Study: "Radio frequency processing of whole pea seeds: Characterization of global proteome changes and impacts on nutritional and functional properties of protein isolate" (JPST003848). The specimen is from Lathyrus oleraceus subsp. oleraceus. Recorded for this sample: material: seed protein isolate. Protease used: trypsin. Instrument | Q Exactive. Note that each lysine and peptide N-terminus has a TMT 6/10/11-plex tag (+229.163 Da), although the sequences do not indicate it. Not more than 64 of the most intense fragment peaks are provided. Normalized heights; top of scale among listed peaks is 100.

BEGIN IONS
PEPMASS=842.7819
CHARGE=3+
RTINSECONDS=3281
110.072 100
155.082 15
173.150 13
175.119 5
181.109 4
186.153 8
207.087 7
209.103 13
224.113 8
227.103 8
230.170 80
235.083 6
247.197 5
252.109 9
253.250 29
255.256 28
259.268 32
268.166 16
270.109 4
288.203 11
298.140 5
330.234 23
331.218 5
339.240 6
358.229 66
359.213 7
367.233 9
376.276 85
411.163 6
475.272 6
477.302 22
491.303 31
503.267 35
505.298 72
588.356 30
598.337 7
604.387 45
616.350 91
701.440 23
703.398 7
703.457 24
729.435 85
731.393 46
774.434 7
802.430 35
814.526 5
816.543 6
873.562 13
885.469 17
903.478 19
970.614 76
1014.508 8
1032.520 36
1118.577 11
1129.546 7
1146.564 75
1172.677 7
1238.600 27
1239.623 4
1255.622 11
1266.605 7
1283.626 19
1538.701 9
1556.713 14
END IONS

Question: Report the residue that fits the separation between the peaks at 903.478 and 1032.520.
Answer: A gap of 129.042 fits glutamate (E), residue mass 129.043.

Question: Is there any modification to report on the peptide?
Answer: No modifications to list.

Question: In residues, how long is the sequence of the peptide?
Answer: 19 residues in total.

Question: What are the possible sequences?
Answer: QFPEATENHASDPGLVLDK, 0.99

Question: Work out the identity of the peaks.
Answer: immonium H (110.072), y1 (376.276), tag ion (230.170), y7 (970.614), b8 (1146.564), b2 (505.298), b1 (358.229), b4 (731.393), y3 (604.387), b7 (1032.520), b5 (802.430), y2 (491.303), y4 (703.457), a1 (330.234), a2 (477.302), b9 (1283.626), b6 (903.478), b6-H2O (885.469), int(PGL) (268.166), int(PG) (155.082), b12 (1556.713), int(HA) (209.103), y6 (873.562), a9 (1255.622), int(PGLV) (367.233), b12-H2O (1538.701), int(NH) (252.109), int(PE) (227.103), int(NH-CO) (224.113), b7-H2O (1014.508), a5 (774.434), a4 (703.398), b8-NH3 (1129.546), b9-NH3 (1266.605), y9 (1172.677), int(HASD) (411.163), y5 (816.543), int(PEA) (298.140), int(DPG) (270.109), int(HA-CO) (181.109)